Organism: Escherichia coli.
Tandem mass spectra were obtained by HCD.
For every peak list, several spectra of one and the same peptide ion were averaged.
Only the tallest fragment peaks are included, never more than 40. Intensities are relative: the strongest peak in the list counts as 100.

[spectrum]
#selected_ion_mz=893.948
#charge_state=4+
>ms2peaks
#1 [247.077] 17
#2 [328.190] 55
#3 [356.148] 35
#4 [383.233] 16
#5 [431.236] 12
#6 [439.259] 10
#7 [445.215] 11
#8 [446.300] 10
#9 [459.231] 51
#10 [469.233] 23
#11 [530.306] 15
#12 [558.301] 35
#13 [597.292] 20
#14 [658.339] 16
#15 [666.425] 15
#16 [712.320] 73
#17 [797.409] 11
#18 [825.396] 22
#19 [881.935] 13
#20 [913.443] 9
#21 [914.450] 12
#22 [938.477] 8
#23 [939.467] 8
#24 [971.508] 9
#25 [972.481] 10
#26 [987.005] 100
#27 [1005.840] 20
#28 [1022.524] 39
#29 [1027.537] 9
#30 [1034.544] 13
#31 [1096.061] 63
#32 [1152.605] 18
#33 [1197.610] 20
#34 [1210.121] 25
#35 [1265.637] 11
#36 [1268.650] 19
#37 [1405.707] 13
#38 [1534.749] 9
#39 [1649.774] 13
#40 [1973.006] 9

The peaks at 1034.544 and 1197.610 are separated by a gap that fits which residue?
Gap 163.066: tyrosine (Y), residue mass 163.063.

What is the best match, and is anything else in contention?
  LVDMVPEELQDIFAPLIDEHAYSDEEKSLVK (confidence 99%)

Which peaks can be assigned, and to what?
internal-DM	247.077
b3	328.190
internal-PEE	356.148
a4	431.236
internal-PLID	439.259
internal-VDMV	445.215
y4	446.300
b4	459.231
internal-PEEL	469.233
a5	530.306
b5	558.301
internal-PEELQ	597.292
y17³⁺	658.339
internal-PEELQD	712.320
y14²⁺	825.396
y15²⁺	881.935
b8	913.443
y16²⁺	938.477
y17²⁺	987.005
y26³⁺	1005.840
y18²⁺	1022.524
y9	1034.544
y19²⁺	1096.061
y20²⁺	1152.605
y10	1197.610
y21²⁺	1210.121
y22-NH3²⁺	1265.637
y11	1268.650
y12	1405.707
y13	1534.749
y14	1649.774
y17	1973.006